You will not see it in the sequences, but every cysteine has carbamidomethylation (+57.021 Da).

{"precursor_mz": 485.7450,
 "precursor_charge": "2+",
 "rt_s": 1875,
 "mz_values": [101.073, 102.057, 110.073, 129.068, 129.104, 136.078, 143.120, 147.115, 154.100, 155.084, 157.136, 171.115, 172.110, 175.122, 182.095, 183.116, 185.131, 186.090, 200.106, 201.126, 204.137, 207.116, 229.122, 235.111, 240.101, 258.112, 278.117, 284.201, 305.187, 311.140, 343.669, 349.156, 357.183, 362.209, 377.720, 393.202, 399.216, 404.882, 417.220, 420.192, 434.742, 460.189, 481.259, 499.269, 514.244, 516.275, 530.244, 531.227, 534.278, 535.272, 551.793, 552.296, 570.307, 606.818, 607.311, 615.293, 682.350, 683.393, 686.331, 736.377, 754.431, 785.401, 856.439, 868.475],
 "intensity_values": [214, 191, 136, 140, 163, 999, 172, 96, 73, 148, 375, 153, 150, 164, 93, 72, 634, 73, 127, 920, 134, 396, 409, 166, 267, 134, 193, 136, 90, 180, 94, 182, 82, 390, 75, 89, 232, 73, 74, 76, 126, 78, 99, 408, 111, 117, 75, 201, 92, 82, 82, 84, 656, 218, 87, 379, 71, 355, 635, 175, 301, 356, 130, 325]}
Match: YATTVMER (probable, 85%)
Mods: none
Formula: C41H67N11O14S
Calculated monoisotopic mass: 969.4590 Da
Mass error: +17.0 ppm
Bonds covered: 3 of 7
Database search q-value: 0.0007
Measured neutral mass: 969.475 Da
Order taken from the database: Y1-A2, V5-E7
Peak identities: 175.122 is y1, 534.278 is y4, 736.377 is y6, 235.111 is b2, 207.116 is a2, 136.078 is Imm-Y

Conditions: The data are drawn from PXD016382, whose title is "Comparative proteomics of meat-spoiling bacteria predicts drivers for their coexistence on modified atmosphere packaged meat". Recorded for this sample: material: bacterial cells; medium: meat simulation medium; time: exponential growth phase. Digestion enzyme: trypsin. Precursors were fragmented using HCD; instrument: Q Exactive HF-X.